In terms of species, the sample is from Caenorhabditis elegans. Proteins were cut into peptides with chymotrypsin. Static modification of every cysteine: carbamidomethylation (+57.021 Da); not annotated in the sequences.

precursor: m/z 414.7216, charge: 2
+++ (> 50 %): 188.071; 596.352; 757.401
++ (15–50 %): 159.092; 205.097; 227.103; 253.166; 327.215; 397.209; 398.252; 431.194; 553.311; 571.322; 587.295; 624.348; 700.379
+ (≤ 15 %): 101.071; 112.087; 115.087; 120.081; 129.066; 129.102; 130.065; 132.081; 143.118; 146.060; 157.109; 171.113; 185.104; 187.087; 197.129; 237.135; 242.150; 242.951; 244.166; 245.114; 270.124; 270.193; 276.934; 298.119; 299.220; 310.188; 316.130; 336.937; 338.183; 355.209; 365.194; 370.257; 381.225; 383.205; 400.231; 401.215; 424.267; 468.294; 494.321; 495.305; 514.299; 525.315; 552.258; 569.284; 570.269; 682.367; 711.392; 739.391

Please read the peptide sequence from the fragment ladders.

The uncharged mass of the precursor at m/z 414.7216 (2+) is 827.429 Da.

With water plus a proton (19.018) as the starting point, the y ladder from the C-terminus reads:
y1 205.097: +186.079 = W
y3 431.194: +226.097 = perhaps E + P (order unknown)
y4 587.295: +156.101 = R
y5 700.379: +113.084 = L/I
y6 757.401: +57.022 = G
Delta (MH+ - last y): 71.03 = A

b fragments, read from the N-terminus, starting with one proton (1.007):
b ion 129.066: +128.059 = perhaps Q, or A + G (order unknown)
b ion 242.150: +113.084 = L/I
b ion 398.252: +156.102 = R
b ion 495.305: +97.053 = P
b ion 624.348: +129.043 = E
MH+ less water exceeds the last b ion by 186.08, corresponding to W

Answer: the peptide is AGIRPEW, with calculated mass 827.429 Da. The masses do not tell L from I, so that choice is not read from the ladders.

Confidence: near certain
Annotated peaks:
- 101.071: a2
- 112.087: R-NH3 immonium
- 129.066: b2
- 143.118: GI-CO internal
- 159.092: W immonium
- 171.113: GI internal
- 187.087: y1-H2O
- 205.097: y1
- 227.103: PE internal
- 242.150: b3
- 270.193: IR internal
- 316.130: y2-H2O
- 327.215: GIR internal
- 365.194: RPE-H2O internal
- 370.257: a4
- 381.225: b4-NH3
- 383.205: RPE internal
- 398.252: b4
- 424.267: GIRP internal
- 431.194: y3
- 495.305: b5
- 569.284: y4-H2O
- 570.269: y4-NH3
- 587.295: y4
- 596.352: a6
- 624.348: b6
- 682.367: y5-H2O
- 700.379: y5
- 739.391: y6-H2O
- 757.401: y6